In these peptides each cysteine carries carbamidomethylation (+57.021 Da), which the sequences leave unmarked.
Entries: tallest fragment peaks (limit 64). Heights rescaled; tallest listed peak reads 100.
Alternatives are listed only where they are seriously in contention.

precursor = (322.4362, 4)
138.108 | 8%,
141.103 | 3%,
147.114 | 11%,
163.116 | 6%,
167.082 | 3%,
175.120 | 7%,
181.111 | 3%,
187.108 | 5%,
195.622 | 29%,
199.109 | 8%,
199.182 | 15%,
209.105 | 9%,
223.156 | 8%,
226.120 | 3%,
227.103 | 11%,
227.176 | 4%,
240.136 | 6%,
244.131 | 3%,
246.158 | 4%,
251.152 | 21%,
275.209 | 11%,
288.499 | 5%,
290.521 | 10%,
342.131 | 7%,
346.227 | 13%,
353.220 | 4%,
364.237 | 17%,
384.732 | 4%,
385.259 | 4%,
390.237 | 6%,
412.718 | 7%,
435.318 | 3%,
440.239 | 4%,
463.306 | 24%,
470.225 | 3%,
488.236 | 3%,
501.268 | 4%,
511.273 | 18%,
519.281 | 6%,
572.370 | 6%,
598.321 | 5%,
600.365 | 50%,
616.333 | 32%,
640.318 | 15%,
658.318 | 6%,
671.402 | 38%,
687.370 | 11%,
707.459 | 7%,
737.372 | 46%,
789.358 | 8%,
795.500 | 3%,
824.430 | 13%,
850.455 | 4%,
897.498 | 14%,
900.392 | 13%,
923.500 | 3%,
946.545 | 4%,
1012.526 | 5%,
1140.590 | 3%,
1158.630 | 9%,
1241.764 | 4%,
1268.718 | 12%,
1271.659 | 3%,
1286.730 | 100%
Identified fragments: 147.11 = y1, 275.21 = y2, 138.11 = y2²⁺, 390.24 = y3, 195.62 = y3²⁺, 519.28 = y4, 616.33 = y5, 687.37 = y6, 824.43 = y7, 412.72 = y7²⁺, 923.50 = y8, 251.15 = b2, 364.24 = b3, 463.31 = b4, 600.37 = b5, 671.40 = b6, 384.73 = b7²⁺, 897.50 = b8, 1012.53 = b9, 187.11 = y3-NH3²⁺, 501.27 = y4-H2O, 598.32 = y5-H2O, 346.23 = b3-H2O, 223.16 = a2, 572.37 = a5, 1286.73 = precursor, 181.11 = int(HA-CO), 199.11 = int(PE-CO), 199.18 = int(LL-CO), 209.11 = int(HA), 227.10 = int(PE), 227.18 = int(LL), 244.13 = int(DK), 342.13 = int(PED), 470.23 = int(PEDK)
Sequence: HLLVHAPEDKK (very strong, 99%)
Mods: none; Formula: C58H95N17O16; Cleavages seen: 9 of 10; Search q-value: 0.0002; Taxon: Homo sapiens; Residues the ladder does not order: H1-L2

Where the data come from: The sample was sourced from Homo sapiens. Digestion protease: trypsin. The instrument was Orbitrap Exploris 480. Note that fragments of known charge are reported as if singly charged.